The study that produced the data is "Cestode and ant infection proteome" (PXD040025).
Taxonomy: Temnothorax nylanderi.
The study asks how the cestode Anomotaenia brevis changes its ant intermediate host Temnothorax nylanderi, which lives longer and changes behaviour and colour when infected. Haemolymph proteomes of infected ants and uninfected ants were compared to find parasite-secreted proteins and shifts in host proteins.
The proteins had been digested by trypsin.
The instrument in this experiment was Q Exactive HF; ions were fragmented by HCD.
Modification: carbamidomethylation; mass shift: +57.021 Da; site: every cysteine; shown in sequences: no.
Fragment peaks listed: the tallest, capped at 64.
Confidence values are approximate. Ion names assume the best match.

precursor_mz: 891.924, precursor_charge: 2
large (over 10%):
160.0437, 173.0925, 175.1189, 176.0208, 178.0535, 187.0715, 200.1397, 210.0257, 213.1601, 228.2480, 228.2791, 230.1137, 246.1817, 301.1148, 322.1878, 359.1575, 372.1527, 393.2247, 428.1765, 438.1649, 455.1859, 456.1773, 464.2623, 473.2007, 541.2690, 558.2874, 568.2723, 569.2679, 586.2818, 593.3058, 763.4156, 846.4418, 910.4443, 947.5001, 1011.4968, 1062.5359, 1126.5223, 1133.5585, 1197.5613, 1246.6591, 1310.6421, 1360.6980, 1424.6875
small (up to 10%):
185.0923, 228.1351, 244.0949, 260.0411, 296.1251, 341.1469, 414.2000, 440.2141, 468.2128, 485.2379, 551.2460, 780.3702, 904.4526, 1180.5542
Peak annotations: 173.0925: b2 | 175.1189: y1 | 187.0715: internal GE | 200.1397: internal NI-CO | 228.1351: internal NI | 230.1137: b3 | 244.0949: internal EN | 301.1148: internal GEN | 322.1878: y2 | 341.1469: b4-H2O | 359.1575: b4 | 372.1527: internal AGEN | 393.2247: y3 | 414.2000: internal GENI | 455.1859: b5-H2O | 456.1773: b5-NH3 | 464.2623: y4 | 473.2007: b5 | 558.2874: a6 | 568.2723: b6-H2O | 586.2818: b6 | 593.3058: y5 | 763.4156: y7 | 910.4443: y8 | 947.5001: y9-CH4SO | 1011.4968: y9 | 1126.5223: y10 | 1133.5585: y11-CH4SO | 1197.5613: y11 | 1310.6421: y12 | 1424.6875: y13
Proposed sequence: TAGENIADTM[+15.9949]GLEAAFR, 0.99
Molecular formula: C74H119N21O28S
Calculated mass: 1781.8254 Da
Intensity explained: 62%
Precursor neutral mass: 1781.833 Da